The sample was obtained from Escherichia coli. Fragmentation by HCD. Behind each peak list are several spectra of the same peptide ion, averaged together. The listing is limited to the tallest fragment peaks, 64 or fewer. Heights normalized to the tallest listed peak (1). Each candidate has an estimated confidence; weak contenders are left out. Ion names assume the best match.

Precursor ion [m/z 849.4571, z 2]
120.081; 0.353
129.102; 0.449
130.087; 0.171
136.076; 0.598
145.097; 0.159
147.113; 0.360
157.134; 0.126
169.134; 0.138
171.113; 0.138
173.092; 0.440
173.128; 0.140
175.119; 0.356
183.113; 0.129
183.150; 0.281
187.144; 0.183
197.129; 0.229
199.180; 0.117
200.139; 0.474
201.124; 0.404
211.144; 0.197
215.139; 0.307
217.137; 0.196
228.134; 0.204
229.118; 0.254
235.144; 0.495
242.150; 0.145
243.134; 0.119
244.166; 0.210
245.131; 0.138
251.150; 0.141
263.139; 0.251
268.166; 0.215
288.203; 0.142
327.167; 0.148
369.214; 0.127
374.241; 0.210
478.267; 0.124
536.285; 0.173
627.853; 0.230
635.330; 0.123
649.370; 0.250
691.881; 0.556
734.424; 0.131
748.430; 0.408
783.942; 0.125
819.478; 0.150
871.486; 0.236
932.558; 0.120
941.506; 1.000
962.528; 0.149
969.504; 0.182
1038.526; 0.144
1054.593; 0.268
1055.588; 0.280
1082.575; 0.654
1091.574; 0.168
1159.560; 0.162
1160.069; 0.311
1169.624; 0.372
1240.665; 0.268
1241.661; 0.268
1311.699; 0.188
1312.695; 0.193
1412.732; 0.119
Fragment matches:
  145.097 a2
  173.092 b2
  175.119 y1
  268.166 b3-H2O
  288.203 y2
  369.214 b4-H2O
  941.506 y8
  1054.593 y9
  1055.588 y9 iso1
  1169.624 y10
  1240.665 y11
  1241.661 y11 iso1
  1311.699 y12
  1312.695 y12 iso1
  1412.732 y13
Rank 1: TALTAADLPENLAELR
Probability: 0.99
Elemental formula: C73H124N20O26 | Calculated monoisotopic mass: 1696.8996 Da | Backbone bonds with an ion: 9 of 15